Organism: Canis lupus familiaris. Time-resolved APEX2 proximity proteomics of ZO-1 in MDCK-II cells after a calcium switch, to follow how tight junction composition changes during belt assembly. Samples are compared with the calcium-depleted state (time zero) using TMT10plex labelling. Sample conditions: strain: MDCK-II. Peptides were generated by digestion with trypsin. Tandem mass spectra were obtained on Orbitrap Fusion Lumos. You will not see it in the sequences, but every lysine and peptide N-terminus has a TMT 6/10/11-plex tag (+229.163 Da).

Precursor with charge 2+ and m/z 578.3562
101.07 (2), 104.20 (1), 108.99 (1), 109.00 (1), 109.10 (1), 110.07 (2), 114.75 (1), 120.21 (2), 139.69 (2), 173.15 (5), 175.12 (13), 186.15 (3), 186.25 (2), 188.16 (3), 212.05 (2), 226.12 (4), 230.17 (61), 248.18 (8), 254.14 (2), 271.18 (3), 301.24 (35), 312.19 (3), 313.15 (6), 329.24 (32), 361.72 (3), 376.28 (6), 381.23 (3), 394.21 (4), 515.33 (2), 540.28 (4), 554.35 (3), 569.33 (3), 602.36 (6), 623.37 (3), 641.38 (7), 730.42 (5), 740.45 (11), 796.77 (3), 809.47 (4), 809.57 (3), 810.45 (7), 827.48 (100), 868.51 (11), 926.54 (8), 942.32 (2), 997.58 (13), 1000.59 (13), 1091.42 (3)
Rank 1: VPQSVQIR
Est. probability: 99%
Mods: only the fixed ones; Chemical formula: C48[13C]4H91N14[15N]O14; Theoretical neutral mass: 1154.6974 Da; Precursor error: +0.3 ppm; Intensity explained: 76%; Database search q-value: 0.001; Organism: Canis lupus; Measured neutral mass: 1154.698 Da; Order not fixed by the main ion series: none
Marked peaks: 827.48 y7, 230.17 cleaved tag, 301.24 a1, 329.24 b1, 175.12 y1, 868.51 b6, 740.45 b5, 641.38 b4, 810.45 y7-NH3, 602.36 y5, 313.15 int. PQS, 730.42 y6, 809.47 y7-H2O, 226.12 int. PQ, 540.28 int. PQSVQ, 271.18 y2-NH3, 623.37 b4-H2O, 554.35 b3, 515.33 y4, 101.07 Imm-Q